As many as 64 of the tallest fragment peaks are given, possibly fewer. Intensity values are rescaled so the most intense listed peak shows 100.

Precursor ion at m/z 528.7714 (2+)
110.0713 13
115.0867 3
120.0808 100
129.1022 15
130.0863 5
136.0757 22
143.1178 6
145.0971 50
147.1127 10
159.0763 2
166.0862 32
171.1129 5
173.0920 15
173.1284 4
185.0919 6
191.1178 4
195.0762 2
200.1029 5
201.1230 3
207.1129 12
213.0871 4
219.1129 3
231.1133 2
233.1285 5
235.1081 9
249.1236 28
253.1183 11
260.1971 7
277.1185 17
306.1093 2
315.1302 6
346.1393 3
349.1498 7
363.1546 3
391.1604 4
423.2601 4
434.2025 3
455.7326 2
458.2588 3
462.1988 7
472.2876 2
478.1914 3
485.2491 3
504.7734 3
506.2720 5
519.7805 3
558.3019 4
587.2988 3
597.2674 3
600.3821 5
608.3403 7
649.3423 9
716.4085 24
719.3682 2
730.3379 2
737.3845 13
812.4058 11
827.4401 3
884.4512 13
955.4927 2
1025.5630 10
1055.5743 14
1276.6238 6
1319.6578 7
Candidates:
1. TAFENAYLK: 0.99
Modified residues: none | Chemical formula: C49H73N11O15 | Calculated mass: 1055.5288 Da | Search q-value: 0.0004 | From protein: Serine-protein kinase ATM (ATM, Q13315)
Labelled peaks: 120.08 -> immonium F; 129.10 -> y1-H2O; 130.09 -> y1-NH3; 136.08 -> immonium Y; 145.10 -> a2; 147.11 -> y1; 173.09 -> b2; 191.12 -> AF-CO internal; 207.11 -> AY-CO internal; 219.11 -> AF internal; 235.11 -> AY internal; 249.12 -> FE-CO internal; 260.20 -> y2; 277.12 -> FE internal; 315.13 -> ENA internal; 349.15 -> NAY internal; 391.16 -> FEN internal; 423.26 -> y3; 462.20 -> AFEN internal; 478.19 -> ENAY internal; 608.34 -> y5; 719.37 -> y6-H2O; 737.38 -> y6; 884.45 -> y7; 955.49 -> y8

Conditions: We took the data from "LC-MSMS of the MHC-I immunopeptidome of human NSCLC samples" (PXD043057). Species of origin: Homo sapiens. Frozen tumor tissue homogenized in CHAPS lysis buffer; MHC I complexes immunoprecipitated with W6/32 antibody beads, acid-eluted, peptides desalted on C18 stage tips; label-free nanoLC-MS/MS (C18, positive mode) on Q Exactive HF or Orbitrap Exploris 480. Sample conditions: material: lung tumor tissue; clinical group: non-small cell lung carcinoma; extract: MHC class I immunoprecipitation (W6/32), eluted peptides. The workflow contained no protease digestion step.